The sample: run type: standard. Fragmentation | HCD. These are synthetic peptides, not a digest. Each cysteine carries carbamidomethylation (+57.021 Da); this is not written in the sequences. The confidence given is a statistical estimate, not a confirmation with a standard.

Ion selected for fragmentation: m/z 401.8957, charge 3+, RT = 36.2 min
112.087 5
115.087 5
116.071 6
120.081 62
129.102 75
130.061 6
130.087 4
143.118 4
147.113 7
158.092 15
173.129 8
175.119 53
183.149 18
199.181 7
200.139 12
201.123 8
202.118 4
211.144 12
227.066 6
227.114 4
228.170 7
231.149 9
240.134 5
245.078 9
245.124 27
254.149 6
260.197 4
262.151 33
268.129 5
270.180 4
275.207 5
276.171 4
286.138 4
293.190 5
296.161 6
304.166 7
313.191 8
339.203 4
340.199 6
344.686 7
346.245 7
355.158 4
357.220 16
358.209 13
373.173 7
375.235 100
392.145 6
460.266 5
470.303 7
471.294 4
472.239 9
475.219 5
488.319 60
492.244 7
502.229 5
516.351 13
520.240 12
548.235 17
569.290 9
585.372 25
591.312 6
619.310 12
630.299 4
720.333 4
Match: VKEDFPLLSR [98%]
Modifications: none
Bonds covered: 7 of 9
Measured neutral mass: 1202.665 Da
Fragment ions: 175.119 [y1] | 262.151 [y2] | 375.235 [y3] | 488.319 [y4] | 585.372 [y5] | 293.190 [y5^2+] | 228.170 [b2] | 472.239 [b4] | 619.310 [b5] | 158.092 [y1-NH3] | 245.124 [y2-NH3] | 358.209 [y3-NH3] | 471.294 [y4-NH3] | 211.144 [b2-NH3] | 339.203 [b3-H2O] | 591.312 [a5] | 173.129 [int(LS-CO)] | 201.123 [int(LS)] | 227.066 [int(ED-H2O)] | 245.078 [int(ED)] | 355.158 [int(KED-H2O)] | 373.173 [int(KED)] | 392.145 [int(EDF)] | 520.240 [int(KEDF)] | 112.087 [immonium R-NH3] | 120.081 [immonium F]